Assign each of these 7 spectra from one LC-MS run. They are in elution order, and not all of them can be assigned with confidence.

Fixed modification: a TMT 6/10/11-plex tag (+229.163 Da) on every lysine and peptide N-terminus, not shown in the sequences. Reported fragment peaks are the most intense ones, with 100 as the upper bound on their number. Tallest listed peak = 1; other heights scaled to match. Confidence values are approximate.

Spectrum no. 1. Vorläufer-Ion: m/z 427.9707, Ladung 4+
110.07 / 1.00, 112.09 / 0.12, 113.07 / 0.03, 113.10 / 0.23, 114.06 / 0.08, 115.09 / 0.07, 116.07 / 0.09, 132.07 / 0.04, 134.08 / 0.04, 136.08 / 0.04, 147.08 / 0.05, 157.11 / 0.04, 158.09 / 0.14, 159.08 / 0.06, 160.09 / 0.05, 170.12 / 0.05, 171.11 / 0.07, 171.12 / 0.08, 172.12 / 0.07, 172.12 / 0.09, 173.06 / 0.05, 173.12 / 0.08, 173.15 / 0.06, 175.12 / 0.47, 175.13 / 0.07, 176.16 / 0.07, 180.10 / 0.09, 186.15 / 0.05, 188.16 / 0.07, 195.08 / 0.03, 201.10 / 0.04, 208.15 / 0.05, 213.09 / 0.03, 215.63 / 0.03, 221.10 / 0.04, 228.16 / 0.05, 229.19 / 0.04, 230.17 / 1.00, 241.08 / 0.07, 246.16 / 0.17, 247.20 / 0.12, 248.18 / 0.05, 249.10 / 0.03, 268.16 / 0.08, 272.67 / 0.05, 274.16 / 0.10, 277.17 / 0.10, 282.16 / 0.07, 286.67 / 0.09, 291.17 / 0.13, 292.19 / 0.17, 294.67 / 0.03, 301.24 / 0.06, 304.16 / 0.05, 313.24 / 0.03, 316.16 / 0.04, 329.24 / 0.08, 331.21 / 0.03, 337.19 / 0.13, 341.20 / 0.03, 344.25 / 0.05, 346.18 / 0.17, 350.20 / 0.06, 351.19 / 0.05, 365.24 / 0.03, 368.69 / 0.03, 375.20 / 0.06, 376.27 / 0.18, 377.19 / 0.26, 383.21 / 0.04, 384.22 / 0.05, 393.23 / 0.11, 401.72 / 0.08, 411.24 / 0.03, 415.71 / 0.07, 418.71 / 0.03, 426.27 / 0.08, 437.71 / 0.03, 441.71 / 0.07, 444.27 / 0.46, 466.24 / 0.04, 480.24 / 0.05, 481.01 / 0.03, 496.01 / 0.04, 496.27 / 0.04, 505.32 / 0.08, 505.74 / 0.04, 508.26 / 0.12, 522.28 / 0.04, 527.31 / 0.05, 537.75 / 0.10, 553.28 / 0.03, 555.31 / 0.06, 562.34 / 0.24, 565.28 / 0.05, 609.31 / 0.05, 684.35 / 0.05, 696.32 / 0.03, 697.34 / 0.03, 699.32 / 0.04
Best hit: VDHGDEQHGEK
Probability correct: 0.95
What each peak is: 110.07 is imm H, 230.17 is whole tag, 444.27 is b2, 377.19 is b5 2+, 562.34 is y3, 376.27 is y1, 291.17 is b3 2+, 505.32 is y2, 329.24 is b1, 282.16 is b3-H2O 2+, 441.71 is b6 2+, 301.24 is a1, 350.20 is y4 2+, 505.74 is b7 2+, 341.20 is y4-H2O 2+

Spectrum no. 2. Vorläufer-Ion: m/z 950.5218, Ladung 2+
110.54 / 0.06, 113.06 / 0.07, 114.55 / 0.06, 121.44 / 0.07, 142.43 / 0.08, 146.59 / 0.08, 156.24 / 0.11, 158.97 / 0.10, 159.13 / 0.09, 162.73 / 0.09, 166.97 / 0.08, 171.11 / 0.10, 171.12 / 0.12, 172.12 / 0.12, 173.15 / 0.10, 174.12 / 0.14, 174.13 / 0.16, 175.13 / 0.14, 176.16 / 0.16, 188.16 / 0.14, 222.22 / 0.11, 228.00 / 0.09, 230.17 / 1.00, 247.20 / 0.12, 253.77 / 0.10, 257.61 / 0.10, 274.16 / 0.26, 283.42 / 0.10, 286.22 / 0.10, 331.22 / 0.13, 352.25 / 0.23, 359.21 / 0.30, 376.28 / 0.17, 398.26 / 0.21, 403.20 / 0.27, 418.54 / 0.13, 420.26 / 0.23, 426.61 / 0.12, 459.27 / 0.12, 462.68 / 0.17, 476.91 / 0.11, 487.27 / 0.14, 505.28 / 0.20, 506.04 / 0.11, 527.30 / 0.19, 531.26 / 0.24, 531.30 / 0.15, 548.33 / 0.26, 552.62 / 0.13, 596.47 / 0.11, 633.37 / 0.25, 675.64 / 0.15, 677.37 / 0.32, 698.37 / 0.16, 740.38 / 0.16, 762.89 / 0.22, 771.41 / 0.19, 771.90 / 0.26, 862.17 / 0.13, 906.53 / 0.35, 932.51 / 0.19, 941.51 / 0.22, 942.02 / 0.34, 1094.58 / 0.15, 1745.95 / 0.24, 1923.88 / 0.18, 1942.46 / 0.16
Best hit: none found

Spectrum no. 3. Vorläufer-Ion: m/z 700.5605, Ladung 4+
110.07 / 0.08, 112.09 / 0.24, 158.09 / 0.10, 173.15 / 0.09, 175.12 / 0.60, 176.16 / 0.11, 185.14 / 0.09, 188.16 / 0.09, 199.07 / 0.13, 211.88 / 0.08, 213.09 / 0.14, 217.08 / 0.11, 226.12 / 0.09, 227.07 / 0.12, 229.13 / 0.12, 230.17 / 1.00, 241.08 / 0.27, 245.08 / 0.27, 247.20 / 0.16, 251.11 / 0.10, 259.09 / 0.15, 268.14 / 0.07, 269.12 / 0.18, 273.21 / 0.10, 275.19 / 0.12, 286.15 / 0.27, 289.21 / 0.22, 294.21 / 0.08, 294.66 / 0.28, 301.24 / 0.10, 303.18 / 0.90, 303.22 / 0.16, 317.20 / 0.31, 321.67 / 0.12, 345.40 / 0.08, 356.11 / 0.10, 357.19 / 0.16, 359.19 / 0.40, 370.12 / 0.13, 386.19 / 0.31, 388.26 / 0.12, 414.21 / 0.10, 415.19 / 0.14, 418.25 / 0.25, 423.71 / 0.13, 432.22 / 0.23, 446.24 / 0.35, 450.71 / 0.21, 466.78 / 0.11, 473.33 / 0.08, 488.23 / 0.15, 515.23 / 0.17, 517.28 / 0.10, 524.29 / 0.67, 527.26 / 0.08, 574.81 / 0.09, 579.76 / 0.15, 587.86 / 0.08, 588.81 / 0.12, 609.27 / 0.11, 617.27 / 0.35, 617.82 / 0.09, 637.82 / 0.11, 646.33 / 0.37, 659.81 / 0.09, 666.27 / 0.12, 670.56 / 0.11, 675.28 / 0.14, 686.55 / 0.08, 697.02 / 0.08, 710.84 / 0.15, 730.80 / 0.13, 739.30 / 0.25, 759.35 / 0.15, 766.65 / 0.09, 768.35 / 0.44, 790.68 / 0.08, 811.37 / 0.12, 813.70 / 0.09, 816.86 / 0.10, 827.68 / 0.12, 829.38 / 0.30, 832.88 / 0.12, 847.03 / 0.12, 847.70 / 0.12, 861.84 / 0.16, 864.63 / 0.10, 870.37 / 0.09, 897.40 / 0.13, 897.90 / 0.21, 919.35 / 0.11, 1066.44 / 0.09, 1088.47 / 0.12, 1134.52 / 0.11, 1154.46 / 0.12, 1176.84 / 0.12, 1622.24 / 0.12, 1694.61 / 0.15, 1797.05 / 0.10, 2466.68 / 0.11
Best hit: unassigned

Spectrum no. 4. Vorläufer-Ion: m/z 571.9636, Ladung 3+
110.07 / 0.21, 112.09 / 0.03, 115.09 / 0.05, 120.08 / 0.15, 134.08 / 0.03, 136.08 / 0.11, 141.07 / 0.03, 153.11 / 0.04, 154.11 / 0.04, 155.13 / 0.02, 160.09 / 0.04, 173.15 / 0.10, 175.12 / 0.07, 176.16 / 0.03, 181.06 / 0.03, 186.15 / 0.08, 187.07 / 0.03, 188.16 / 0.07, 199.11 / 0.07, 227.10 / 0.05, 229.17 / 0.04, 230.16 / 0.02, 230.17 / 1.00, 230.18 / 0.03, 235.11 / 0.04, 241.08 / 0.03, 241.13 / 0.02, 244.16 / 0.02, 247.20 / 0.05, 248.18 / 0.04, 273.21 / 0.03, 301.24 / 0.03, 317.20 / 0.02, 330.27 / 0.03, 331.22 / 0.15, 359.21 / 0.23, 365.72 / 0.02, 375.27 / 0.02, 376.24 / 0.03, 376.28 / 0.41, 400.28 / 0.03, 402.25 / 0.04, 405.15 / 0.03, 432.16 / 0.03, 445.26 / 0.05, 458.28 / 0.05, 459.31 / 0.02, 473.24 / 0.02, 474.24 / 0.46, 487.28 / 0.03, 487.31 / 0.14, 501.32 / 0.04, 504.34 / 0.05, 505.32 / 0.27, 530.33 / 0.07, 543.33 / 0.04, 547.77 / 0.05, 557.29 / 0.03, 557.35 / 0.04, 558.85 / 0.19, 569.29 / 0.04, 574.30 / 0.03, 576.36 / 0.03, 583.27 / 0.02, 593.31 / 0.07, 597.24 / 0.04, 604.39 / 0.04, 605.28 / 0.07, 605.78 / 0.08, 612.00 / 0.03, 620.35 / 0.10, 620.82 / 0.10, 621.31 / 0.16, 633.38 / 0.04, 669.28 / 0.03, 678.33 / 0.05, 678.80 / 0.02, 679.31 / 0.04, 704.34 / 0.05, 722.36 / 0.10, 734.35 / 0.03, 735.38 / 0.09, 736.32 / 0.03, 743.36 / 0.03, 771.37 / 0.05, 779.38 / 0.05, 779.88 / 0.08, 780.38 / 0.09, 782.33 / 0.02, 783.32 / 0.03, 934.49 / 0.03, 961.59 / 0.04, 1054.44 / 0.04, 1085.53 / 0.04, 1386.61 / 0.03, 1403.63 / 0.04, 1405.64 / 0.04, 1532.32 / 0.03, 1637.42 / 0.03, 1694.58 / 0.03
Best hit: EDFTTRDDEK
Probability correct: 0.95
What each peak is: 230.17 is whole tag, 474.24 is b2, 376.28 is y1, 505.32 is y2, 359.21 is b1, 621.31 is b3, 120.08 is imm F, 331.22 is a1, 487.31 is y2-H2O, 620.82 is y8 2+, 722.36 is b4, 620.35 is y3, 735.38 is y4, 605.78 is b8 2+ isotope, 605.28 is b8 2+, 593.31 is a3, 704.34 is b4-H2O, 678.33 is y9 2+, 547.77 is b7 2+, 112.09 is imm R-NH3, 244.16 is y2-H2O 2+

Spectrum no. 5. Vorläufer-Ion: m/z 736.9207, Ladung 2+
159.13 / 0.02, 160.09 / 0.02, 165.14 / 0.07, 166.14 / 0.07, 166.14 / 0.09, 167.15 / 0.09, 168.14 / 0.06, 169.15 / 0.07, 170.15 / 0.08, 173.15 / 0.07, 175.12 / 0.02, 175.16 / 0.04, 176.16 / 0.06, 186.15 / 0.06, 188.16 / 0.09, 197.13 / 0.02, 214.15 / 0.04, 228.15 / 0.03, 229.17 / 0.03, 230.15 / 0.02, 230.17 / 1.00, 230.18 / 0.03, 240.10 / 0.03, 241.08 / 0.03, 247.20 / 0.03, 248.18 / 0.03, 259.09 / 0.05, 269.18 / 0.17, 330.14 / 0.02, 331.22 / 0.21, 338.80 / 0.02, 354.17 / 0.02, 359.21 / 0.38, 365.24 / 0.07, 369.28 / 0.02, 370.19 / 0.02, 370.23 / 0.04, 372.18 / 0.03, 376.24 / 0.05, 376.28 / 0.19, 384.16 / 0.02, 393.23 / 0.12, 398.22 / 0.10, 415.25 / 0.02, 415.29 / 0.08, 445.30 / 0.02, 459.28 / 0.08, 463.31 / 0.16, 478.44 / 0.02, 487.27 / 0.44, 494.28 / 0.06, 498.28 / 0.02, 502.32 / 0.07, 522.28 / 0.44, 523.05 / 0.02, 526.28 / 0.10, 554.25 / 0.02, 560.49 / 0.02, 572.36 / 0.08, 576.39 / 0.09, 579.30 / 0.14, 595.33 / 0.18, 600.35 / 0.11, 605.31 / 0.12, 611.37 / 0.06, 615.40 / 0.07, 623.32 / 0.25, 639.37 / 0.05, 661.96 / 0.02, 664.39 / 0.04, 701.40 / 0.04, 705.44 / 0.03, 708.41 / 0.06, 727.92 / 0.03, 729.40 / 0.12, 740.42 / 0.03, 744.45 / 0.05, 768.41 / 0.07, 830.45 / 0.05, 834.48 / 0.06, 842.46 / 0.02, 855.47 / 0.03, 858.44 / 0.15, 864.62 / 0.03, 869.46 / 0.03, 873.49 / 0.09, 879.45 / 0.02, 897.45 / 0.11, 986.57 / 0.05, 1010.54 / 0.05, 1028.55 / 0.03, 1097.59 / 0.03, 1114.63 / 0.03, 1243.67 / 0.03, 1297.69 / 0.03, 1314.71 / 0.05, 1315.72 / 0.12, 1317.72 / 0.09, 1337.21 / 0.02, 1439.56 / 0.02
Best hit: YVFEEISK
Probability correct: 0.85
What each peak is: 230.17 is whole tag, 376.28 is y1, 463.31 is y2, 393.23 is b1, 897.45 is b5, 576.39 is y3, 365.24 is a1, 768.41 is b4, 834.48 is y5, 611.37 is a3, 1010.54 is b6, 639.37 is b3, 705.44 is y4, 869.46 is a5, 740.42 is a4, 727.92 is p-H2O 2+, 445.30 is y2-H2O, 879.45 is b5-H2O

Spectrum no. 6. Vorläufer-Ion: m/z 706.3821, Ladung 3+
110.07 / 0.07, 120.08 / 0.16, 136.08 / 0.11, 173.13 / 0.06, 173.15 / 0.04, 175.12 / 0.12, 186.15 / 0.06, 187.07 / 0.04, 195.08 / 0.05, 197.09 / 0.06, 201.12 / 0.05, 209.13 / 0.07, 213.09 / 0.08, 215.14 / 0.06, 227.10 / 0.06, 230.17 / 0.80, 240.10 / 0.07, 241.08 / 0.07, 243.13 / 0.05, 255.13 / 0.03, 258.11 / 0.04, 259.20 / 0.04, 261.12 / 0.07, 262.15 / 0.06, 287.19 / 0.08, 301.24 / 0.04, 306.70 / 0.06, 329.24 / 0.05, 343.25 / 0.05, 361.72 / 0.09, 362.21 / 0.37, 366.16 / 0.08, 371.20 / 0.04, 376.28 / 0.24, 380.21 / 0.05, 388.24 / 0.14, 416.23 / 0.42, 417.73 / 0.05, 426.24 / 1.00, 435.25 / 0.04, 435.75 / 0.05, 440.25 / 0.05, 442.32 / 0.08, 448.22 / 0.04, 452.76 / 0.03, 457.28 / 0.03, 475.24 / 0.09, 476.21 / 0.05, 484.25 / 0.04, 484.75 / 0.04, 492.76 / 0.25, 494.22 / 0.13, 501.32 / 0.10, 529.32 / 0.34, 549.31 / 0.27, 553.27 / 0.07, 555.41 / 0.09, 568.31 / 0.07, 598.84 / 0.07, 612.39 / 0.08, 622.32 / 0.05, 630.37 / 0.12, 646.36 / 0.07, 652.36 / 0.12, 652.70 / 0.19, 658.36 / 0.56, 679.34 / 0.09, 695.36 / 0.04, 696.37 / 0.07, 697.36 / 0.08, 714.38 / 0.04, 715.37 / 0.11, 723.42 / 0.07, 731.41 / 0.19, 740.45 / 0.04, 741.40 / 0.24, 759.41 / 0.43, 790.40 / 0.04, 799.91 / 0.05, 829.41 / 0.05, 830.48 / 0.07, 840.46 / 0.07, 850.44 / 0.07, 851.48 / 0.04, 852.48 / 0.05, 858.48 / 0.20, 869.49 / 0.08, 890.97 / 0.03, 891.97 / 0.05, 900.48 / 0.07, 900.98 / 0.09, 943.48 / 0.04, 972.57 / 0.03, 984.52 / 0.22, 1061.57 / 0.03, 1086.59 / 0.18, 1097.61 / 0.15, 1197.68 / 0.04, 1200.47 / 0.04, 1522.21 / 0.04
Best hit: no confident match

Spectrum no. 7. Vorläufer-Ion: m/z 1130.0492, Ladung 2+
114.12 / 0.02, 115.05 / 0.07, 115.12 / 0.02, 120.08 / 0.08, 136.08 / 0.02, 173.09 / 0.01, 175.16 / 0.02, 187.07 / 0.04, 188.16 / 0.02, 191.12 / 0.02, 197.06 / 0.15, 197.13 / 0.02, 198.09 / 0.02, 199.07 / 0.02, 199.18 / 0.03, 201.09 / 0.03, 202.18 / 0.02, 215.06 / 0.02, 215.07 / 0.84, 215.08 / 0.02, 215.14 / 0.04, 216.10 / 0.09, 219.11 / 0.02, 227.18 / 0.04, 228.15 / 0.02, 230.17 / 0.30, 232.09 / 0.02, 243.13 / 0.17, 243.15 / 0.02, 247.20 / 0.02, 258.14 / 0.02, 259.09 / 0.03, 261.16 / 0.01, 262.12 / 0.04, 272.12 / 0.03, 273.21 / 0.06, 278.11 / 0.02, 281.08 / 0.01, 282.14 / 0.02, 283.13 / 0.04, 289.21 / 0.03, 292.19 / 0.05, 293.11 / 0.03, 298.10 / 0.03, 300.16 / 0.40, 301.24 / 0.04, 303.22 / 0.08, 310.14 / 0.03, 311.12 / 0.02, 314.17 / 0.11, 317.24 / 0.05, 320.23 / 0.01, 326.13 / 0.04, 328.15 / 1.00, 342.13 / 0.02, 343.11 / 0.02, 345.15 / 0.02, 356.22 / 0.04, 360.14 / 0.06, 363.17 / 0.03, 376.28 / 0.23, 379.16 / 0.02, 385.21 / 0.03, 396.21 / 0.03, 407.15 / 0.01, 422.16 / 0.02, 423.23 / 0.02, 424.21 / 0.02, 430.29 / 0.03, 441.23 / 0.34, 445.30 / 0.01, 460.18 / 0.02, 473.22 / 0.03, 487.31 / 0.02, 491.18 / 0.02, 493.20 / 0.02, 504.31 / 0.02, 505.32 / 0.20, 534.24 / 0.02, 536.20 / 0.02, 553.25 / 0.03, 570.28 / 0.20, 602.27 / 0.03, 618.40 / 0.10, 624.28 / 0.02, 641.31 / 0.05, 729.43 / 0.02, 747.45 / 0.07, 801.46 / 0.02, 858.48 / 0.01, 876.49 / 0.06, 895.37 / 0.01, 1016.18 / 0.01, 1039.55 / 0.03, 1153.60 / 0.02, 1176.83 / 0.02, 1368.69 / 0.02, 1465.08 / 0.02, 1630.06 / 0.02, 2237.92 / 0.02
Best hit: not identified

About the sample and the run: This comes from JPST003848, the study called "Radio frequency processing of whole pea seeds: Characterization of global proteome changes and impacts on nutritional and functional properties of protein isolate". The sample is from Lathyrus oleraceus subsp. oleraceus. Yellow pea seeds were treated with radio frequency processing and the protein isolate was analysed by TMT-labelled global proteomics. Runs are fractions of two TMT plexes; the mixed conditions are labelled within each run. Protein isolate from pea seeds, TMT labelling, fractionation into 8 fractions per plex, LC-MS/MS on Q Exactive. Sample conditions: material: seed protein isolate. Proteolysis was carried out with trypsin. For these measurements the instrument was Q Exactive and fragmentation was done by HCD.